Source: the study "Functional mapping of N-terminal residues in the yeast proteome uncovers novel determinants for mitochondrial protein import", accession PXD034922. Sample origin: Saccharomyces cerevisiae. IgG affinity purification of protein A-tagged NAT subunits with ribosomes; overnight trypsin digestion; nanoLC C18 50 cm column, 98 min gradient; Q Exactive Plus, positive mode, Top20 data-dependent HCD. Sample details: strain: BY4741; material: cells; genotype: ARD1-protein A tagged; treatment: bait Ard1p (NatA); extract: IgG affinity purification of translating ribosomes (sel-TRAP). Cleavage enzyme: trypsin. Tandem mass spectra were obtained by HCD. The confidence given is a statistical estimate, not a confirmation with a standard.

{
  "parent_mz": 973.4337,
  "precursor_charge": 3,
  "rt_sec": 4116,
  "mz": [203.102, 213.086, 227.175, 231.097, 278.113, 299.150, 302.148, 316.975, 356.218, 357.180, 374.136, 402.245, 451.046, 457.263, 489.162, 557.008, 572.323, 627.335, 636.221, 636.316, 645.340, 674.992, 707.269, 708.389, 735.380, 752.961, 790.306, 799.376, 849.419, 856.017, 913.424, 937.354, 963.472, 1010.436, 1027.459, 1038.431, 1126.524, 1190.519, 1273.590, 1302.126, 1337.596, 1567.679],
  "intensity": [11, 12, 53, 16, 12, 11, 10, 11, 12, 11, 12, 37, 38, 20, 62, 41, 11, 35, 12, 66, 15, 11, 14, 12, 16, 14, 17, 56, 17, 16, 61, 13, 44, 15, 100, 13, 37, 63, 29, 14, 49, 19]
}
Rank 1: LIETSTPM[+15.9949]EDFATEFYNNYSM[+15.9949]QVR (firm)
PTMs: oxidation on M8 and oxidation on M21; Chemical formula: C127H188N30O45S2; Share of listed intensity explained: 74%; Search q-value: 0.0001; Source protein: N-terminal acetyltransferase A complex subunit NAT1 (NAT1, P12945); Protein's organism: Saccharomyces cerevisiae; Measured neutral mass: 2917.279 Da
Fragment annotation: 402.245 y3+; 636.316 y5+; 799.376 y6+; 913.424 y7+; 1027.459 y8+; 1190.519 y9+; 1337.596 y10+; 1567.679 y12+; 227.175 b2+; 356.218 b3+; 457.263 b4+; 645.340 b6+; 735.380 y6-CH4SO+; 849.419 y7-CH4SO+; 1010.436 y8-NH3+; 1126.524 y9-CH4SO+; 1273.590 y10-CH4SO+; 627.335 b6-H2O+; 203.102 int ET-CO; 213.086 int ET-H2O; 231.097 int ET; 278.113 int YN; 374.136 int PM[+15.9949]E; 489.162 int PM[+15.9949]ED; 707.269 int PM[+15.9949]EDFA